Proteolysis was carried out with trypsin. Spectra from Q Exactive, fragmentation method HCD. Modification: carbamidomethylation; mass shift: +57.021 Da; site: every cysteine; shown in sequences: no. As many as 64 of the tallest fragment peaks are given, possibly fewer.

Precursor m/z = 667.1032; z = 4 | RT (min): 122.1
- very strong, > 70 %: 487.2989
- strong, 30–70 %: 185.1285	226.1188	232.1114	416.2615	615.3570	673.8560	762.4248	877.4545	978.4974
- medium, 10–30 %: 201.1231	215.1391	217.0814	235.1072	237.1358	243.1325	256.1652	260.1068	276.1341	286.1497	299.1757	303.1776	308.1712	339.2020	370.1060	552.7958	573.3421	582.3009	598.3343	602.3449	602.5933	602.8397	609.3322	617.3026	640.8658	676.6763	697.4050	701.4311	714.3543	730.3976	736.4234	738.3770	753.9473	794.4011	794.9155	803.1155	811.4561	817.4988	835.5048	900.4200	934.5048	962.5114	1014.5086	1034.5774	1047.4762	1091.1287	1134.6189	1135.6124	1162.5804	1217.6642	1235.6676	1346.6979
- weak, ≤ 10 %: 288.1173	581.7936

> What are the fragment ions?
185.13 b2 | 201.12 int(VT) | 215.14 int(LE-CO) | 217.08 int(TD) | 243.13 int(LE) | 256.17 b3 | 276.13 int(FQ) | 286.15 y2-NH3 | 303.18 y2 | 416.26 y3 | 487.30 y4 | 552.80 b10^2+ | 598.33 y5-NH3 | 609.33 b11^2+ | 615.36 y5 | 673.86 b12^2+ | 730.40 b13^2+ | 762.42 y6 | 794.92 b14^2+ | 877.45 y7 | 978.50 y8 | 1217.66 b11 | 1346.70 b12

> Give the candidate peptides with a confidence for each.
- LAAENQNLHLLELEVTDFQAIQR	secure, 99%